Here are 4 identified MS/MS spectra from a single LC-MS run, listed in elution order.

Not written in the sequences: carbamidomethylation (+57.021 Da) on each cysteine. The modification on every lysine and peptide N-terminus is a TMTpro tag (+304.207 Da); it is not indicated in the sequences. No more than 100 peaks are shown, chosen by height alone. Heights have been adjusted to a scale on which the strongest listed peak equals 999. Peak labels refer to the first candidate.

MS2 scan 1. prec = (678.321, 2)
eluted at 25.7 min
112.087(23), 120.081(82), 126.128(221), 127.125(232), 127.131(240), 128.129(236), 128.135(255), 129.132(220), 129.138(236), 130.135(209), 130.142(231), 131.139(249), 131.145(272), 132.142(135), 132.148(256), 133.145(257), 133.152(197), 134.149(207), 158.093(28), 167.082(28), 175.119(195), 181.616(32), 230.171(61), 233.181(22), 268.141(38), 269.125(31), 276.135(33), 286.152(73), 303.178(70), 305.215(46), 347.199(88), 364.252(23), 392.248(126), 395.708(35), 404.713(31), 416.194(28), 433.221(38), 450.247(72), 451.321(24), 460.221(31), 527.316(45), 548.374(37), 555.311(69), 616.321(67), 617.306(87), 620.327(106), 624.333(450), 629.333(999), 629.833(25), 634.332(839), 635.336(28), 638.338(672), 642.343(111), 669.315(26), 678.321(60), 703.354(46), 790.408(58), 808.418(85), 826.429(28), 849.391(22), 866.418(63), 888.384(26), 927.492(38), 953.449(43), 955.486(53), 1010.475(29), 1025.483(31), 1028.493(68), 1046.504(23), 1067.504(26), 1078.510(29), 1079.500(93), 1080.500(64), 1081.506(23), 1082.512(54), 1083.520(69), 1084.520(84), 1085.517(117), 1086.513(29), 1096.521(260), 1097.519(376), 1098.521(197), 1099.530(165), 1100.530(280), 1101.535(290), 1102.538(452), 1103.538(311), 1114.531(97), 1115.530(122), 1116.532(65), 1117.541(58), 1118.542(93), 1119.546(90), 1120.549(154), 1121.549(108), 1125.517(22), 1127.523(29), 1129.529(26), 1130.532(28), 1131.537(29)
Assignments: 112.087 = imm(R-17), 120.081 = imm(F), 126.128 = reporter ion, 127.125 = reporter ion, 127.131 = reporter ion, 128.129 = reporter ion, 128.135 = reporter ion, 129.132 = reporter ion, 129.138 = reporter ion, 130.135 = reporter ion, 130.142 = reporter ion, 131.139 = reporter ion, 131.145 = reporter ion, 132.142 = reporter ion, 132.148 = reporter ion, 133.145 = reporter ion, 133.152 = reporter ion, 134.149 = reporter ion, 158.093 = y1-17, 175.119 = y1, 276.135 = int. FQ, 286.152 = y2-17, 303.178 = y2, 305.215 = intact tag, 364.252 = a1, 392.248 = b1, 433.221 = y3-17, 450.247 = y3, 460.221 = int. PSFQ, 527.316 = a2, 555.311 = b2, 616.321 = y5-18, 617.306 = y5-17, 624.333 = b3-98, 629.333 = prec-98^2, 629.833 = prec-98^2 13C, 634.332 = y5, 635.336 = y5 13C, 669.315 = prec-18^2, 678.321 = prec^2, 703.354 = y6-98, 808.418 = b5-98, 866.418 = y7-98, 888.384 = b5-18, 955.486 = b6-98
Sequence: SYS[Phospho]PSFQR, 99%

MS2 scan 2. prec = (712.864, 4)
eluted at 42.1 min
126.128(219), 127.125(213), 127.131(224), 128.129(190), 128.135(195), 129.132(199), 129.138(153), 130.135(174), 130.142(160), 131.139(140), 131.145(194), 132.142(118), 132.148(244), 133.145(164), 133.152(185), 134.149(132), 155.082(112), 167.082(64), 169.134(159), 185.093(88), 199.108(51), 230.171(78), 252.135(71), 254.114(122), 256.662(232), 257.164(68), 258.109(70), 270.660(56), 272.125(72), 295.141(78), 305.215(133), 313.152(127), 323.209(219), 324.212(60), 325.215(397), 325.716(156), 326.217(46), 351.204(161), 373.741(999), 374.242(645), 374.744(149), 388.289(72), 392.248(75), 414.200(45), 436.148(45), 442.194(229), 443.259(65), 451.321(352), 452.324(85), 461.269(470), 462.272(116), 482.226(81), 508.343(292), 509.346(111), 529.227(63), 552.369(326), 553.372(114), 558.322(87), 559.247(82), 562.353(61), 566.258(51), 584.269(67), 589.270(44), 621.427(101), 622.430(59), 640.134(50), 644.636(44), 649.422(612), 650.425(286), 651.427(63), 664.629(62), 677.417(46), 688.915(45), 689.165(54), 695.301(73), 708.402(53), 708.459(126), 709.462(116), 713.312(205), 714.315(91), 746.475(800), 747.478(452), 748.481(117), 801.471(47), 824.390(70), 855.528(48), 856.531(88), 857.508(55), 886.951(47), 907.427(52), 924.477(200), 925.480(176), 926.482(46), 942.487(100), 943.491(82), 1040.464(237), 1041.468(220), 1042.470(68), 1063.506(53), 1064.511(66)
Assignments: 126.128 = reporter ion, 127.125 = reporter ion, 127.131 = reporter ion, 128.129 = reporter ion, 128.135 = reporter ion, 129.132 = reporter ion, 129.138 = reporter ion, 130.135 = reporter ion, 130.142 = reporter ion, 131.139 = reporter ion, 131.145 = reporter ion, 132.142 = reporter ion, 132.148 = reporter ion, 133.145 = reporter ion, 133.152 = reporter ion, 134.149 = reporter ion, 155.082 = int. PG, 167.082 = int. PS-18, 185.093 = int. PS, 199.108 = int. PT, 252.135 = int. PGP, 254.114 = int. PSS-18, 258.109 = int. QE, 272.125 = int. PSS, 295.141 = int. PSQ-18, 305.215 = intact tag, 313.152 = int. PSQ, 325.215 = y3^2, 325.716 = y3^2 13C, 326.217 = y3^2 13C2, 351.204 = int. PGPV, 373.741 = y4^2, 374.242 = y4^2 13C, 374.744 = y4^2 13C2, 392.248 = b1, 442.194 = int. PSQE, 451.321 = y1, 452.324 = y1 13C, 461.269 = b2-98, 462.272 = b2-98 13C, 482.226 = int. PPATD, 552.369 = y2, 553.372 = y2 13C, 558.322 = b3-98, 559.247 = b2, 584.269 = int. PSSPSQ, 649.422 = y3, 650.425 = y3 13C, 651.427 = y3 13C2, 746.475 = y4, 747.478 = y4 13C, 748.481 = y4 13C2, 824.390 = b5, 857.508 = y5-18, 907.427 = b6-18, 942.487 = b7-98, 943.491 = b7-98 13C, 1040.464 = b7, 1041.468 = b7 13C, 1042.470 = b7 13C2
Sequence: SS[Phospho]PPATDPGPVPSSPSQEPPTK, 90%

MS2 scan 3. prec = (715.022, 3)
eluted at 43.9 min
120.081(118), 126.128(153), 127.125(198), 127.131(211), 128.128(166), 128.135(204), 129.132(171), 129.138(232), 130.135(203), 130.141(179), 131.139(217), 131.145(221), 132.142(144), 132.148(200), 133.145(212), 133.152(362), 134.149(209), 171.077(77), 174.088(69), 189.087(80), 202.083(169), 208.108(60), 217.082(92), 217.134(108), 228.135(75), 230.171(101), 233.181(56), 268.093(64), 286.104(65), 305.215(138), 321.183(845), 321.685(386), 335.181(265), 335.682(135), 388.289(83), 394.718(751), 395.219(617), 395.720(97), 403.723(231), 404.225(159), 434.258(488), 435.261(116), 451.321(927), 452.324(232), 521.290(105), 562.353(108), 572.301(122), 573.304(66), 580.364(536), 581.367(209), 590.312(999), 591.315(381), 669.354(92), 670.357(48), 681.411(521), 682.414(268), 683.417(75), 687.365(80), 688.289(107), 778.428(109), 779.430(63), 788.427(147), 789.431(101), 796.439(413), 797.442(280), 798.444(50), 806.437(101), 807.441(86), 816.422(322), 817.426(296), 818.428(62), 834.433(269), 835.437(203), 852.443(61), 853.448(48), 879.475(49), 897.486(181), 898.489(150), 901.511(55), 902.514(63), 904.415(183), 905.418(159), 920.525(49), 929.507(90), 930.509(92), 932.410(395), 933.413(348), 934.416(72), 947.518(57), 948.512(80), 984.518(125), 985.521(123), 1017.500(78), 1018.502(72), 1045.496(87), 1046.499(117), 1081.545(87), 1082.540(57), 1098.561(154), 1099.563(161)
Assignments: 120.081 = imm(F), 126.128 = reporter ion, 127.125 = reporter ion, 127.131 = reporter ion, 128.128 = reporter ion, 128.135 = reporter ion, 129.132 = reporter ion, 129.138 = reporter ion, 130.135 = reporter ion, 130.141 = reporter ion, 131.139 = reporter ion, 131.145 = reporter ion, 132.142 = reporter ion, 132.148 = reporter ion, 133.145 = reporter ion, 133.152 = reporter ion, 134.149 = reporter ion, 171.077 = int. ST-18, 174.088 = int. NS-28, 189.087 = int. ST, 202.083 = int. NS, 217.082 = int. TD, 228.135 = int. IN, 305.215 = intact tag, 434.258 = b1, 435.261 = b1 13C, 451.321 = y1, 452.324 = y1 13C, 521.290 = b2, 562.353 = y2-18, 580.364 = y2, 581.367 = y2 13C, 590.312 = b3-98, 591.315 = b3-98 13C, 681.411 = y3, 682.414 = y3 13C, 683.417 = y3 13C2, 687.365 = b4-98, 688.289 = b3, 778.428 = y4-18, 779.430 = y4-18 13C, 796.439 = y4, 797.442 = y4 13C, 798.444 = y4 13C2, 834.433 = b5-98, 835.437 = b5-98 13C, 879.475 = y5-18, 897.486 = y5, 898.489 = y5 13C, 904.415 = a5, 905.418 = a5 13C, 932.410 = b5, 933.413 = b5 13C, 934.416 = b5 13C2, 947.518 = b6-98, 984.518 = y6, 985.521 = y6 13C, 1017.500 = a6, 1018.502 = a6 13C, 1045.496 = b6, 1081.545 = y7-17, 1082.540 = y7-17 13C, 1098.561 = y7, 1099.563 = y7 13C
Sequence: ESS[Phospho]PFINSTDTEK, 98%

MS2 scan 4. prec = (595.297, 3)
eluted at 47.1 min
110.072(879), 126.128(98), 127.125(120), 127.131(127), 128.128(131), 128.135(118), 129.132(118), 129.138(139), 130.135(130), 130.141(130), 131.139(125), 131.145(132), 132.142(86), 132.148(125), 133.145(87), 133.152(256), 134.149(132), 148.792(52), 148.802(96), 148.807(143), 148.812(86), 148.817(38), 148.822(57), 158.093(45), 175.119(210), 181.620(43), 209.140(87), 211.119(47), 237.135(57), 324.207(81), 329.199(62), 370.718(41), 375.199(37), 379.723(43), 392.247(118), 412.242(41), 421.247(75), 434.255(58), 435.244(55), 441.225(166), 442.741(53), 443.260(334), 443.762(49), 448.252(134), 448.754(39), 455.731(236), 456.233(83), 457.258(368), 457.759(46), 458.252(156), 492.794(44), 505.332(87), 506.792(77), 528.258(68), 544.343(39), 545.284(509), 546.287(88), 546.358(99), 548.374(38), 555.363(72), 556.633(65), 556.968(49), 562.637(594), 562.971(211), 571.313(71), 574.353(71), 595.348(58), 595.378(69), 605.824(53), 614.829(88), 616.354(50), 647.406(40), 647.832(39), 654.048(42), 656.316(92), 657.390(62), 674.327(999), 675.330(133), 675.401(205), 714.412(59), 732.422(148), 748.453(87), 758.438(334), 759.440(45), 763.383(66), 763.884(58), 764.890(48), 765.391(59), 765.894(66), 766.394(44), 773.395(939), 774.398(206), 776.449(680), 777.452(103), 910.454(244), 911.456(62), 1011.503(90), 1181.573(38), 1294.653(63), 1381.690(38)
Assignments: 110.072 = imm(H), 126.128 = reporter ion, 127.125 = reporter ion, 127.131 = reporter ion, 128.128 = reporter ion, 128.135 = reporter ion, 129.132 = reporter ion, 129.138 = reporter ion, 130.135 = reporter ion, 130.141 = reporter ion, 131.139 = reporter ion, 131.145 = reporter ion, 132.142 = reporter ion, 132.148 = reporter ion, 133.145 = reporter ion, 133.152 = reporter ion, 134.149 = reporter ion, 158.093 = y1-17, 175.119 = y1, 209.140 = int. HV-28, 237.135 = int. HV, 392.247 = b1, 441.225 = y3-17, 455.731 = y7^2, 456.233 = y7^2 13C, 457.258 = b6-98^2, 457.759 = b6-98^2 13C, 458.252 = y3, 505.332 = b2, 506.792 = b7-98^2, 528.258 = y4-17, 545.284 = y4, 546.287 = y4 13C, 562.637 = prec-98^3, 562.971 = prec-98^3 13C, 571.313 = b8-98^2, 574.353 = b3-98, 614.829 = b9-98^2, 647.832 = y11-98^2, 656.316 = y5-18, 674.327 = y5, 675.330 = y5 13C, 675.401 = b4-98, 773.395 = y6, 774.398 = y6 13C, 776.449 = b5-98, 777.452 = b5-98 13C, 910.454 = y7, 911.456 = y7 13C, 1181.573 = y10-98, 1294.653 = y11-98
Sequence: SLS[Phospho]TTHVESPWR, 85%; SLST[Phospho]THVESPWR, 10%

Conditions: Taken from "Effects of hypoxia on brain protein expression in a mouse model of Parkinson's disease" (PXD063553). Sample from Mus musculus. Recorded for this sample: strain: C57BL/6J; material: substantia nigra; extract: phosphopeptide enrichment (Fe-NTA); method: TMTpro multiplex, Orbitrap LC-MS/MS; mixed conditions: alpha-synuclein monomer or preformed fibril injection, normoxia (21% oxygen) or hypoxia (11% oxygen). Digestion was done with trypsin. Note that fragmentation was by HCD.